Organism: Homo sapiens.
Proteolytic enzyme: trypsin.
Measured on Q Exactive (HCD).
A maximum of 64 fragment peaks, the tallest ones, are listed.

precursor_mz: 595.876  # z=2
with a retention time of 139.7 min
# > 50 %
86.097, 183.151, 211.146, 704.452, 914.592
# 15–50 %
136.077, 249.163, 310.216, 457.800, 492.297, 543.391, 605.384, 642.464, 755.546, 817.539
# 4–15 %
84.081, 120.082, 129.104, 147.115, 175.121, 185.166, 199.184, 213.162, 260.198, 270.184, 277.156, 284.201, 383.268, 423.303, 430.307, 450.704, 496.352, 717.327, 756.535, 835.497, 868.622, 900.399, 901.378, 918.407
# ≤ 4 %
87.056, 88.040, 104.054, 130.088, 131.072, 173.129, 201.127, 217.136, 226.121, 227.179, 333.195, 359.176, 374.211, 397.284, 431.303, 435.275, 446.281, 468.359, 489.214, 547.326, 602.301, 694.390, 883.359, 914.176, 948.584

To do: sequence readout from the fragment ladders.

Taking the precursor at m/z 595.876 with its charge of 2+, we get a neutral mass of 1189.737 Da.

y ions: C-terminus first, starting mass water plus a proton (19.018):
y1 175.121: +156.103 = R
y3 435.275: +260.154 = a gap that fits F + L/I (order open)
y4 492.297: +57.022 = G
y5 605.384: +113.087 = L/I
y6 704.452: +99.068 = V
y7 817.539: +113.087 = L/I
y8 914.592: +97.053 = P
Gap from the last y ion to MH+: 276.15 = a gap that fits L/I + Y (order open)

We read the b series from the N-terminus, starting from a proton (1.007):
b2 277.156: +276.149 = a gap that fits L/I + Y (order open)
b3 374.211: +97.055 = P

That gives (276.149 Da)PLVLG(260.154 Da)R; these steps do not settle the rest. Any L could be I.

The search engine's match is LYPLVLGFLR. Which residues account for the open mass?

276.149 = LY (calculated 276.147)
260.154 = FL (calculated 260.152)
Its calculated mass is 1189.722 Da, and the precursor gives 1189.737.

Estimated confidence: very high
Peak labels: 175.121 = y1, 435.275 = y3, 492.297 = y4, 605.384 = y5, 704.452 = y6, 817.539 = y7, 914.592 = y8, 457.800 = y8^2, 277.156 = b2, 374.211 = b3, 249.163 = a2, 183.151 = internal PL-28, 185.166 = internal LV-28, 211.146 = internal PL, 213.162 = internal LV, 270.184 = internal VLG, 310.216 = internal PLV, 383.268 = internal LVLG, 423.303 = internal PLVL, 86.097 = immonium L/I, 120.082 = immonium F, 136.077 = immonium Y